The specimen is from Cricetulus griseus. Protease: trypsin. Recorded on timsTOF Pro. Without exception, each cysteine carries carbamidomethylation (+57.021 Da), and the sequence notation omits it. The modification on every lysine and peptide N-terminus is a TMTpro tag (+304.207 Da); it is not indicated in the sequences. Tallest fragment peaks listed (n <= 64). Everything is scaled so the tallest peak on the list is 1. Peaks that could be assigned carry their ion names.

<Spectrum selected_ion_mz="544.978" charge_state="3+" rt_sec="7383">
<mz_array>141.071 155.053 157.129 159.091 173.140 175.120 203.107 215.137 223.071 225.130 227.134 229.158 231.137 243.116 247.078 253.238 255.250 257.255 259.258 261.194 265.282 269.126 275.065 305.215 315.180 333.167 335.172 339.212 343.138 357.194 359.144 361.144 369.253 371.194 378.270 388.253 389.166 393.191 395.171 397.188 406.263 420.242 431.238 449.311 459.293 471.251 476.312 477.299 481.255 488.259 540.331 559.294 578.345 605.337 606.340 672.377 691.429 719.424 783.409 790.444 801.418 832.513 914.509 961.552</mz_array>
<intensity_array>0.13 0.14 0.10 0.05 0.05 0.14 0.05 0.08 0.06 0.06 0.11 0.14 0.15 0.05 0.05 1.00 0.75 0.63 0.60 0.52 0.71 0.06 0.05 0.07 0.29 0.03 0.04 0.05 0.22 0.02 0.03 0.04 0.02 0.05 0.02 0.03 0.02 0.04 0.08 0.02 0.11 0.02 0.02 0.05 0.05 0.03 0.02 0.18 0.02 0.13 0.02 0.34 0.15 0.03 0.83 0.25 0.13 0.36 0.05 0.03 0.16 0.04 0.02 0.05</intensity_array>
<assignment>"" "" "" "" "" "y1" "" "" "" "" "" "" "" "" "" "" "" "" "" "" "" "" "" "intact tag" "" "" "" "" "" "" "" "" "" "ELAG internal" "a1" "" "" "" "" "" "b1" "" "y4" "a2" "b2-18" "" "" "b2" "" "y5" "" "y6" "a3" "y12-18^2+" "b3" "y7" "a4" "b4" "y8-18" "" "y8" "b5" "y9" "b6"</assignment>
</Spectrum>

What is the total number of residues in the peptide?
A total of 13 residues.

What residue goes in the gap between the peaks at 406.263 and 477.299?
That is a gap of 71.036, so it matches alanine (A) (residue mass 71.037).

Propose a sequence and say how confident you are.
TAEILELAGNAAR - 0.99

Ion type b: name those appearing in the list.
b1, b2, b3, b4, b5 and b6.

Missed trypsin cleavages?
Count: 0.

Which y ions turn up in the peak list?
y1, y4, y5, y6, y7, y8 and y9.